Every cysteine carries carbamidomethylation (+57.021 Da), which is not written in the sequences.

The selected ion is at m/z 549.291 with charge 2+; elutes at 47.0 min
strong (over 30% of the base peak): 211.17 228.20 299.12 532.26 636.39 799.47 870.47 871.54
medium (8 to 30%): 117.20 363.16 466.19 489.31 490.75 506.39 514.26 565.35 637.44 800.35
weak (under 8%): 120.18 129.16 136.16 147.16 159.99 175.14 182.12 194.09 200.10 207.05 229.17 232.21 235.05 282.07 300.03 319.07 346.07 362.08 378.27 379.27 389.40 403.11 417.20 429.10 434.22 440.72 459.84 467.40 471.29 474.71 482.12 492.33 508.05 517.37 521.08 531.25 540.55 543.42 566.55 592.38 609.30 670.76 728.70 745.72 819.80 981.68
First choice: VQAYAVSFGR
Certainty: 99%
Modifications: none
Chemical formula: C50H76N14O14
Theoretical neutral mass: 1096.5665 Da
Intensity explained: 60%
Neutral mass: 1096.567 Da
Assignments:
mz,ion
175.14,y1
232.21,y2
379.27,y3
466.19,y4
565.35,y5
636.39,y6
799.47,y7
870.47,y8
228.20,b2
299.12,b3
490.75,y9-H2O++
211.17,b2-NH3
200.10,a2
434.22,a4
120.18,imm F
136.16,imm Y
637.44,y6 M+1
800.35,y7 M+1
871.54,y8 M+1

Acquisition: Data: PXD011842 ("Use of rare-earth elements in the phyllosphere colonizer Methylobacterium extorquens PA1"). The biological material was derived from Methylorubrum extorquens PA1. Conditions of this sample: strain: PA1; material: bacterial cells; setting: in planta (Arabidopsis thaliana phyllosphere). The proteins underwent trypsin digestion. Acquisition details: instrument Orbitrap Fusion, fragmentation HCD. Fragment tolerance: 0.5 m/z.